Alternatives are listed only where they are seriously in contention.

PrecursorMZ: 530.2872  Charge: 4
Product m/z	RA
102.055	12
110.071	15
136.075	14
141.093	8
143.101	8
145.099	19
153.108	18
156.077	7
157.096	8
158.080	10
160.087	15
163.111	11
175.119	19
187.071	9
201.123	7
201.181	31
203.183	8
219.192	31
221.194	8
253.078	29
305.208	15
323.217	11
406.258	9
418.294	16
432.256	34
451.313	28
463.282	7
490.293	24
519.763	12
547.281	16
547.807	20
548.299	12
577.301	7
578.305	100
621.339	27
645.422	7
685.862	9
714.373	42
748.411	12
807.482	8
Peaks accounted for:
m/z 102.055: immonium E
m/z 175.119: y1
m/z 187.071: int GE
m/z 201.123: int SI
m/z 406.258: b1
m/z 432.256: y4
m/z 463.282: b2
m/z 490.293: y6++
m/z 547.281: y5
m/z 547.807: y7++
m/z 578.305: b3
m/z 621.339: y8++
m/z 685.862: y9++
m/z 714.373: y10++
m/z 748.411: b5
Candidate peptides:
  [iTRAQ8plex]-TGDIGEFDK[iTRAQ8plex]DGSIR | 99%
Mods: an iTRAQ 8-plex tag on the N-terminus and an iTRAQ 8-plex tag on K9; Molecular formula: C77[13C]14H148N24[15N]2O31; Calculated mass: 2117.1214 Da; Error: -0.8 ppm; Intensity explained: 49%; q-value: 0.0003; Precursor neutral mass: 2117.120 Da; Order not shown by the fragments: G11-I13

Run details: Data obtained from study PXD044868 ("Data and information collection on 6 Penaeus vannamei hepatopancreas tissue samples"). The sample material stems from Penaeus vannamei. Recorded for this sample: material: hepatopancreas; treatment: white spot syndrome virus infection; time: 12 h post infection. Digest: trypsin. Source instrument: Q Exactive HF.